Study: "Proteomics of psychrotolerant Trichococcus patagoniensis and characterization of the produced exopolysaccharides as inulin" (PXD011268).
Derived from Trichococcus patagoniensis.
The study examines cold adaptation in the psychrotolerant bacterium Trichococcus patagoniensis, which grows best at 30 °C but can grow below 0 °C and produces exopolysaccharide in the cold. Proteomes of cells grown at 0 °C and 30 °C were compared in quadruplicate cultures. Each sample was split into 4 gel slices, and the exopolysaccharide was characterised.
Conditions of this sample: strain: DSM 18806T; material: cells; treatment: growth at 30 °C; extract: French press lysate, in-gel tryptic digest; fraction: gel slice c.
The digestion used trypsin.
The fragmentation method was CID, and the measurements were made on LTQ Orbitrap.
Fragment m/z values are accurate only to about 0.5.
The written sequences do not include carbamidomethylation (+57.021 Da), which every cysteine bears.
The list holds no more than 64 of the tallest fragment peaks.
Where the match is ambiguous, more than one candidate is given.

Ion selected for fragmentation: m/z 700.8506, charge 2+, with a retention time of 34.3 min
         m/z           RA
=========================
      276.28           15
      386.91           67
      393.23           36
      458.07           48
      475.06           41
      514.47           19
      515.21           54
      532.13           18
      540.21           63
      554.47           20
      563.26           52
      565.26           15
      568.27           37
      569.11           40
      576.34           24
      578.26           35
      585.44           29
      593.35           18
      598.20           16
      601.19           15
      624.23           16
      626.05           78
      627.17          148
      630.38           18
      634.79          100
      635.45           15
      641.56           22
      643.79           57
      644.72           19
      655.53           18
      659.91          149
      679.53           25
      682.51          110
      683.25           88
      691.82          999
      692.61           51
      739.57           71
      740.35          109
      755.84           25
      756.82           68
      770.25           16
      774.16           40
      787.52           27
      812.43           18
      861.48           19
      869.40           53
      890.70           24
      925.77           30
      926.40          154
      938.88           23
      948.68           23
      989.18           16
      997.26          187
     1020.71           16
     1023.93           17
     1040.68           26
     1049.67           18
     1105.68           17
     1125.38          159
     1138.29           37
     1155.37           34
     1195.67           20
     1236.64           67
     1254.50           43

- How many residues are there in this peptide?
  12 amino acid residues.

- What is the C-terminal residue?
  The residue is lysine (K).

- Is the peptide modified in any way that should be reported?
  Yes, the peptide has oxidation on M10.

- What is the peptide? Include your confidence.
  QFQAGELSFM(+15.99)VK
ID confidence: 99%

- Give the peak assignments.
  386.91 [b3-NH3], 393.23 [y3], 458.07 [b4-NH3], 475.06 [b4], 515.21 [b5-NH3], 540.21 [y4], 563.26 [y10++], 627.17 [y5], 691.82 [p-H2O++], 740.35 [y6], 774.16 [b7], 869.40 [y7], 926.40 [y8], 997.26 [y9], 1125.38 [y10], 1138.29 [b10-NH3], 1155.37 [b10], 1236.64 [b11-H2O]

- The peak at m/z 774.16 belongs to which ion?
  The peak at m/z 774.16 is assigned to b7, which represents the first 7 residues (QFQAGEL), charge 1+.

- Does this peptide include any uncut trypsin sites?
  Missed cleavages: none.